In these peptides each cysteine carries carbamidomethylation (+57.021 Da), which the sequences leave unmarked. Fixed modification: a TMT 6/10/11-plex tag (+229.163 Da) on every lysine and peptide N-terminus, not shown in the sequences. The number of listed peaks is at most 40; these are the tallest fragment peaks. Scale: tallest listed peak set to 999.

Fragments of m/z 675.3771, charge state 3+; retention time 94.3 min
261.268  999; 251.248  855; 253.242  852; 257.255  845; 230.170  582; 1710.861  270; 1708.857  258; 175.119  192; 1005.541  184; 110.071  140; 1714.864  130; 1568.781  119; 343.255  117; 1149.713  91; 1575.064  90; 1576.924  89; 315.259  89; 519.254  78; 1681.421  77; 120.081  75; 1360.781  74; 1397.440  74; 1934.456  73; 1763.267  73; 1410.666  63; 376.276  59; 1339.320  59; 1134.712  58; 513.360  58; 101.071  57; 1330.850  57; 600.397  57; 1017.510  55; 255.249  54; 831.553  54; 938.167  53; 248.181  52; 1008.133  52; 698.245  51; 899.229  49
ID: IIGSQFGSKEENTR - good, 90%
Theoretical neutral mass: 2023.1104 Da
Backbone bonds with an ion: 7 of 13
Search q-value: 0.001
Protein match: Stalled ribosome sensor GCN1-like N-terminal domain-containing protein (MGAL_10B058950, A0A8B6DES8)
Protein positions: 305-318
Species: Mytilus galloprovincialis
Marked peaks: 101.071 (immonium Q) | 120.081 (immonium F) | 175.119 (y1) | 230.170 (cleaved tag) | 315.259 (a1) | 343.255 (b1) | 513.360 (b3) | 519.254 (y4) | 600.397 (b4) | 1005.541 (y6) | 1568.781 (y12)

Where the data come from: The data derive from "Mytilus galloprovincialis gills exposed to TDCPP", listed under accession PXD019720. The sample was taken from Mytilus galloprovincialis. The sample: run type: fraction series; material: gills; mixed conditions: control, solvent control (acetone) and TDCPP 10 µg/L at 7 and 28 days; extract: high pH reversed-phase peptide fraction; fraction: fraction 6. For digestion, trypsin was used. For these measurements the instrument was LTQ Orbitrap Elite.